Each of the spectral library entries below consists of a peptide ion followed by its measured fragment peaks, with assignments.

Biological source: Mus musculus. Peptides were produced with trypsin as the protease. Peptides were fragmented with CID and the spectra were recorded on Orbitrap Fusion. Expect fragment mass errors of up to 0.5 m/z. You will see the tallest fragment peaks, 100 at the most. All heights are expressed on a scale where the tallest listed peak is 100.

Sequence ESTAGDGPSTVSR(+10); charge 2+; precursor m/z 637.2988
619.52, 100
584.74, 83
625.40, 71
628.15, 64 <p-H2O^2>
620.56, 54
573.18, 26
622.48, 23
615.03, 23
885.35, 23 <b10-H2O or y9>
624.55, 20
607.69, 19
629.05, 18
613.11, 18
529.04, 18
623.49, 17
602.01, 17
542.97, 17
713.47, 16 <y7>
626.15, 16
606.33, 16
714.53, 15
615.80, 15
784.36, 14 <b9-H2O>
828.60, 14 <y8>
580.35, 14
643.52, 13
587.24, 13
566.65, 13
570.09, 12
438.15, 12
576.52, 12
604.31, 12
611.95, 12
464.87, 11
775.44, 11
561.25, 11 <b6>
610.85, 11
472.31, 11 <y4>
649.05, 11
617.61, 11
802.40, 10 <b9>
722.10, 10
787.84, 10
537.33, 10
591.78, 10
588.37, 10
837.47, 10
605.42, 10
874.04, 10
571.63, 9
609.31, 9
756.06, 9
575.39, 9
715.39, 9
500.36, 9
499.56, 9
428.10, 9 <b5-H2O>
839.96, 8
598.27, 8
1013.22, 8
853.59, 8
565.22, 8
724.81, 8
532.22, 8
627.04, 8
583.51, 8
966.40, 7
519.74, 7
860.57, 7
656.47, 7 <y6>
556.52, 7
505.95, 7
684.78, 7
493.90, 7
602.67, 7
488.63, 7
757.45, 7
597.40, 6
1118.65, 6
886.47, 6
948.49, 6
707.36, 6
530.50, 6
880.72, 6
631.24, 6
925.66, 6
577.53, 6
817.56, 6
827.35, 6
520.38, 6
300.11, 6 <b3-H2O>
1074.61, 6
676.35, 6
884.43, 6
595.71, 5
790.13, 5
812.25, 5
888.52, 5
742.58, 5
704.17, 5
Probability: 99%

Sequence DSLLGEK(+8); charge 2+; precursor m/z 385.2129
376.09, 100 <p-H2O^2>
567.41, 58 <y5>
454.36, 49 <y4>
341.20, 46 <y3>
367.02, 27
298.17, 19 <b3-H2O>
376.79, 18
378.51, 14
369.29, 13
350.21, 13
429.29, 13 <b4>
379.53, 12
203.12, 11 <b2>
427.95, 11
295.21, 11
368.03, 10
316.09, 10 <b3>
568.38, 9 <y5 13C>
370.27, 9
373.25, 9
266.12, 9 <y2-H2O>
175.14, 8 <a2>
327.96, 7
257.25, 7
470.20, 7
464.27, 7
477.49, 7
340.00, 7
363.15, 6
358.91, 6
284.31, 6
342.16, 6
411.42, 6
335.14, 6
625.41, 5
266.93, 5
428.57, 5
485.86, 5
511.59, 5
491.75, 4
418.32, 4
471.73, 4
356.90, 4
364.97, 4
270.24, 4
566.38, 4
453.66, 4
325.16, 4
371.11, 4
452.41, 4
447.25, 4
557.23, 4
478.74, 4
229.11, 4
349.15, 4
352.89, 4
380.64, 4
520.91, 4
264.95, 4
413.29, 4
519.21, 4
361.78, 4
440.91, 4
304.74, 4
348.27, 3
443.53, 3
615.07, 3
345.98, 3
372.09, 3
245.41, 3
528.27, 3
449.04, 3
525.85, 3
274.95, 3
470.90, 3
423.19, 3
600.43, 3
448.13, 3
626.41, 3
542.45, 3
197.07, 3
310.58, 3
314.71, 3
353.84, 3
255.05, 3
232.60, 3
457.08, 3
473.32, 3
412.27, 3
508.40, 3
445.49, 3
522.19, 3
326.09, 3
484.53, 3
476.42, 3
540.44, 3
256.45, 3
375.10, 3
432.41, 3
554.95, 3
Probability: 99%

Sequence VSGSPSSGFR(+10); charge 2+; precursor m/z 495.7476
486.57, 100 <p-H2O^2>
660.37, 73 <y6>
487.30, 43
804.48, 40 <y8>
477.56, 39
461.07, 34
424.36, 34
489.38, 22
387.44, 21
468.96, 20
443.09, 20
891.35, 16 <y9>
330.83, 14 <y6^2>
484.13, 14
313.24, 14 <b4-H2O>
680.52, 13
481.16, 13
437.99, 12
587.05, 12
476.25, 11 <y4>
473.96, 11
661.46, 11 <y6 13C>
488.08, 10
483.26, 10
480.33, 10
478.49, 10
485.54, 10
643.46, 10
443.71, 10
805.53, 9 <y8 13C>
479.49, 9
704.38, 9
422.94, 9
557.37, 9
460.23, 9
642.37, 9
617.53, 8
467.34, 8
844.61, 7
588.72, 7
442.15, 7
449.83, 7
490.17, 7
659.31, 7 <b8>
600.93, 7
419.30, 7
563.79, 7
463.93, 6
474.89, 6
428.54, 6
472.22, 6
551.36, 6
815.45, 6
403.28, 6
432.69, 6
463.11, 6
843.49, 6
453.30, 6
332.30, 6 <y2>
187.05, 6 <b2>
446.49, 5
429.26, 5
650.45, 5
456.53, 5
438.97, 5
649.47, 5
747.43, 5 <y7>
444.33, 5
705.43, 5
892.24, 5 <y9 13C>
630.46, 5
454.77, 5
556.63, 5
380.00, 5
383.98, 4
427.38, 4
763.40, 4
388.60, 4
789.60, 4
285.18, 4
347.54, 4
458.21, 4 <y4-H2O>
276.22, 4
777.31, 4
788.44, 4 <b9-H2O>
833.50, 4
587.74, 4
217.33, 4
572.80, 4
450.72, 4
756.57, 4
591.03, 4
296.19, 4
293.08, 4
803.50, 4
786.64, 4
816.71, 4
175.12, 4
393.74, 4
400.57, 3
Probability: 99%

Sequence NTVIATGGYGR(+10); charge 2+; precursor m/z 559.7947
550.84, 100 <p-H2O^2>
804.48, 60 <y8>
691.39, 35 <y7>
903.59, 24 <y9>
620.44, 20 <y6>
542.53, 18
519.30, 17 <y5>
541.65, 16
600.39, 15 <b6>
524.92, 13
507.07, 13
428.27, 13 <b4>
805.45, 11 <y8 13C>
315.26, 10 <b3>
551.81, 10
718.49, 9
582.30, 7
499.37, 7 <b5>
904.60, 7 <y9 13C>
692.53, 7 <y7 13C>
462.33, 7 <y4>
714.49, 6 <b8>
866.62, 6
216.18, 6 <b2>
553.75, 5
538.14, 5
803.46, 5
583.38, 5
411.84, 4
946.28, 4
598.71, 4
902.50, 4
287.29, 4 <a3>
657.55, 4
297.26, 4 <b3-H2O>
524.18, 4
405.34, 4 <y3>
877.55, 4 <b9>
621.49, 3 <y6 13C>
601.41, 3 <b6 13C>
701.94, 3
520.23, 3 <y5 13C>
533.94, 3
498.39, 3
325.16, 3
469.09, 3
500.33, 3 <b5 13C>
535.37, 3
553.07, 3
639.45, 3 <b7-H2O>
640.79, 3
532.57, 3
658.36, 3
786.45, 3 <y8-H2O>
717.21, 3
638.72, 3
497.56, 3
766.02, 3
947.65, 2
482.34, 2 <b5-NH3>
769.56, 2
464.00, 2
732.66, 2
846.50, 2
481.34, 2 <b5-H2O>
539.07, 2
377.06, 2
746.59, 2
594.59, 2
673.42, 2 <y7-H2O>
443.33, 2
508.01, 2
445.37, 2
670.70, 2
242.28, 2 <y2>
526.95, 2
764.00, 2
867.53, 2
429.28, 2 <b4 13C>
971.57, 2
548.07, 2
501.56, 2
987.66, 2
675.64, 2
806.64, 2
431.19, 2
316.13, 2
513.44, 2
544.83, 2
619.41, 2
545.85, 2
547.45, 2
878.61, 2 <b9 13C>
599.43, 2
821.20, 2
628.80, 2
739.31, 2
934.57, 2 <b10>
919.30, 2
661.83, 2
Probability: 99%